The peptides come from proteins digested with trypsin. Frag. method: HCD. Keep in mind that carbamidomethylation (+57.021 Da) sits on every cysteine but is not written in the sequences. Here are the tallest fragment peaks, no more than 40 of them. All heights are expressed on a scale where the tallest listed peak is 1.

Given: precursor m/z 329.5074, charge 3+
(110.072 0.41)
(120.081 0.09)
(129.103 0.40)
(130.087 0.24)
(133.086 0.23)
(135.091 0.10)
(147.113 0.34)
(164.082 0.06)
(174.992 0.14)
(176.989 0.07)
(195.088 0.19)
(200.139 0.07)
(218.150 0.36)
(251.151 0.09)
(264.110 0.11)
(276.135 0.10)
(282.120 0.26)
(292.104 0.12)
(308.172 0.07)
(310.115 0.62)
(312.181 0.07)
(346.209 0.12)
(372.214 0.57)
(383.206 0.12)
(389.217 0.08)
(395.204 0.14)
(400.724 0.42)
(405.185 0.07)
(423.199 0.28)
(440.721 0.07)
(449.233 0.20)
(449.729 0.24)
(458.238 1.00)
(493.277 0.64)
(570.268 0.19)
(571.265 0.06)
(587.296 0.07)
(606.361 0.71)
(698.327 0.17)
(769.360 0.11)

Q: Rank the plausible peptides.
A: AN(deam)GHLFQAK
Match probability: 0.99

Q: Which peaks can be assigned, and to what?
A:
147.113 → y1
218.150 → y2
346.209 → y3
493.277 → y4
606.361 → y5
372.214 → y6(2+)
400.724 → y7(2+)
458.238 → y8(2+)
769.360 → b7
129.103 → y1-18
130.087 → y1-17
200.139 → y2-18
449.729 → y8-17(2+)
195.088 → GH internal
251.151 → HL internal
276.135 → FQ internal
308.172 → GHL internal
310.115 → N(deam)GH internal
389.217 → LFQ internal
423.199 → N(deam)GHL internal
110.072 → H immonium
120.081 → F immonium

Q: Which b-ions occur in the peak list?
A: b7.

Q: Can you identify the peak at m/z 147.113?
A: For m/z 147.113, the assignment is y1: the last residue (K), charge 1+.

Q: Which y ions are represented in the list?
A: y1, y2, y3, y4, y5, y6, y7 and y8.